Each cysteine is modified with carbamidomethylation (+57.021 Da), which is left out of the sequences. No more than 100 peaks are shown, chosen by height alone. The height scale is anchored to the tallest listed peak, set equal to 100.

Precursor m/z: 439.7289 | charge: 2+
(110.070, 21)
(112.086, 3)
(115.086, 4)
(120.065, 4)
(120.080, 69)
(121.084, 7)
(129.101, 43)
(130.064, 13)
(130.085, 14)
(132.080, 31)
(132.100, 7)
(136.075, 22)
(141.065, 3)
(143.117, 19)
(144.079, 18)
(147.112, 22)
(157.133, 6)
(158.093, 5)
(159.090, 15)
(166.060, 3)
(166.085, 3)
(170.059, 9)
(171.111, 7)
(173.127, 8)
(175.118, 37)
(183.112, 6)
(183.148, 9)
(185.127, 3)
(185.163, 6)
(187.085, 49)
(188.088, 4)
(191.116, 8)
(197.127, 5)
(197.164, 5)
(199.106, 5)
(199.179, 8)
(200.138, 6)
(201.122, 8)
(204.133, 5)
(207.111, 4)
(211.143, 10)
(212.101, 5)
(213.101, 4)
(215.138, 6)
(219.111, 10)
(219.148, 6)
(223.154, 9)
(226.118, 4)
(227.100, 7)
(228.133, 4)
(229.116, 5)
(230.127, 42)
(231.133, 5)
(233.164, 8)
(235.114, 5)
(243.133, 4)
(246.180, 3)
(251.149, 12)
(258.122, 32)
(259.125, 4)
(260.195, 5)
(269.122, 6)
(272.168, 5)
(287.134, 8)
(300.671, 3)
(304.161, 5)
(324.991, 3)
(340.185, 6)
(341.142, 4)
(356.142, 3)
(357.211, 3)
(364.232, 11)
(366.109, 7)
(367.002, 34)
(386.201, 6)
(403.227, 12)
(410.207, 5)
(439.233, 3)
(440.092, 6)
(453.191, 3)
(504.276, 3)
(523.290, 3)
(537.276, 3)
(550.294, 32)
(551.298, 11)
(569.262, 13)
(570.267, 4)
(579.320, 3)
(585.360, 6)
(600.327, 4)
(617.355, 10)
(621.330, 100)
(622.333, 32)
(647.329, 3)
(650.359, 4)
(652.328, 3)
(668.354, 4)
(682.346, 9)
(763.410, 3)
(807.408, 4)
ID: AWAFVER (99%)
Molecular formula: C42H59N11O10
Error: -1.6 ppm
Bonds covered: 6 of 6
Observed mass: 877.443 Da
Peptide ends: one end was not made by the enzyme
Stretches of unproven order: none
Matched peaks: 112.086 imm(R-NH3), 120.080 imm(F), 121.084 imm(F) 13C, 158.093 y1-NH3, 159.090 imm(W), 175.118 y1, 230.127 a2, 231.133 a2 13C, 258.122 b2, 259.125 b2 13C, 287.134 y2-NH3, 304.161 y2, 386.201 y3-NH3, 403.227 y3, 550.294 y4, 551.298 y4 13C, 621.330 y5, 622.333 y5 13C, 807.408 y6

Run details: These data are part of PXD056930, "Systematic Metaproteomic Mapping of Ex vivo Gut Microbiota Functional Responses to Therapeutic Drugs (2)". Conditions of this sample: organism: human gut metagenome; material: feces (ex vivo cultured gut microbiota). Peptides were produced with trypsin as the protease. The instrument was Orbitrap Exploris 480, and the fragmentation method was HCD.